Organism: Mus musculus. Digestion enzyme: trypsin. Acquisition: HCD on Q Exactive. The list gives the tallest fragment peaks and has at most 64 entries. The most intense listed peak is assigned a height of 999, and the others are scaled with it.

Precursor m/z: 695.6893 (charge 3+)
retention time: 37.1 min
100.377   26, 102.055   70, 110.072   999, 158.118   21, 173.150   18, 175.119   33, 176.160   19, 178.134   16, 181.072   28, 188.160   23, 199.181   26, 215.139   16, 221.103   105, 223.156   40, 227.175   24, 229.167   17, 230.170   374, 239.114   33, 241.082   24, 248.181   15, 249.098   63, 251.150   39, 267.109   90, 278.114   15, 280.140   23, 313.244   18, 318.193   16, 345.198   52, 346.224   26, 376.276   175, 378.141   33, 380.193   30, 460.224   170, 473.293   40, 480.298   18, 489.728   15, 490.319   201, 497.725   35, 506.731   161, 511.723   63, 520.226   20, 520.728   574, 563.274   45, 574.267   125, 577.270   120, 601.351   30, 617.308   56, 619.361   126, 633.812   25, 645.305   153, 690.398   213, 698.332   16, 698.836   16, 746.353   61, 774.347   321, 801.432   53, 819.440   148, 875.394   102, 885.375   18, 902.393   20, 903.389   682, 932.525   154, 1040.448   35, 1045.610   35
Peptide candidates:
1. (tmt)-N(deam)DNAEEHLLEAENK(tmt) [0.99]
Monoisotopic mass: 2084.0428 Da
Bonds covered: 13 of 13
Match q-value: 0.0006
Protein: B-cell receptor-associated protein 29 (Bcap29, Q61334)
Location: 164-177
Taxon: Mus musculus
Fragment annotation: 102.055 -> imm E, 110.072 -> imm H, 199.181 -> int(LL-CO), 223.156 -> int(HL-CO), 227.175 -> int(LL), 230.170 -> intact tag, 239.114 -> int(EH-CO), 249.098 -> int(EH-H2O), 251.150 -> int(HL), 267.109 -> int(EH), 345.198 -> b1+, 376.276 -> y1+, 380.193 -> int(EHL), 460.224 -> b2+, 473.293 -> y2-NH3+, 490.319 -> y2+, 511.723 -> b7-H2O++, 520.728 -> b7++, 574.267 -> b3+, 577.270 -> b8++, 601.351 -> y3-H2O+, 617.308 -> a4+, 619.361 -> y3+, 633.812 -> b9++, 645.305 -> b4+, 690.398 -> y4+, 698.332 -> b10++, 698.836 -> b10++ isotope, 746.353 -> a5+, 774.347 -> b5+, 801.432 -> y5-H2O+, 819.440 -> y5+, 875.394 -> a6+, 885.375 -> b6-H2O+, 903.389 -> b6+, 932.525 -> y6+, 1040.448 -> b7+, 1045.610 -> y7+